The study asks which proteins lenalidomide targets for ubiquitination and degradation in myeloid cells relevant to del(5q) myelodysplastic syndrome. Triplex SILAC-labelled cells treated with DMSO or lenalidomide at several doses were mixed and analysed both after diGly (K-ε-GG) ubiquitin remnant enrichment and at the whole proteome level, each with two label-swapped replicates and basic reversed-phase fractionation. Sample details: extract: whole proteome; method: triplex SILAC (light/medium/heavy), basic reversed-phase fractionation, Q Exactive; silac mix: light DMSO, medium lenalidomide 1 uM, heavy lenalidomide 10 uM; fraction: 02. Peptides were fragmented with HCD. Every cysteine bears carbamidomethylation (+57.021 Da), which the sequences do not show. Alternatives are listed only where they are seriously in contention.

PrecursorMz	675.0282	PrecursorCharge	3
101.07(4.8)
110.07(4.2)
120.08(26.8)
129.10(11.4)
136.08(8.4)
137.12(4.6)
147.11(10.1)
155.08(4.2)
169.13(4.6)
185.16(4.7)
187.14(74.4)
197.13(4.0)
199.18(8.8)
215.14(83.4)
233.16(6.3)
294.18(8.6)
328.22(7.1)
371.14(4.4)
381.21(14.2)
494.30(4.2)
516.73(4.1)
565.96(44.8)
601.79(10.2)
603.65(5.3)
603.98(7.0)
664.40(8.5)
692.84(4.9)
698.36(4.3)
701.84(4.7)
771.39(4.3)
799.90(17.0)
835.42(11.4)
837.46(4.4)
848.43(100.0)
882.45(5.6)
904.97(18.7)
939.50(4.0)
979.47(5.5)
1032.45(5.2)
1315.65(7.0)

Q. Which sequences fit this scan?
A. TLLPGFCTRPTDVAISFK [0.99]

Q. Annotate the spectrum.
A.
| m/z | ion |
|---|---|
| 120.08 | immonium F |
| 129.10 | y1-H2O |
| 147.11 | y1 |
| 155.08 | PG internal |
| 187.14 | a2 |
| 197.13 | b2-H2O |
| 215.14 | b2 |
| 294.18 | y2 |
| 328.22 | b3 |
| 381.21 | y3 |
| 494.30 | y4 |
| 565.96 | y15³⁺ |
| 603.65 | y16³⁺ |
| 603.98 | y16³⁺+i |
| 664.40 | y6 |
| 771.39 | y13²⁺ |
| 799.90 | y14²⁺ |
| 848.43 | y15²⁺ |
| 904.97 | y16²⁺ |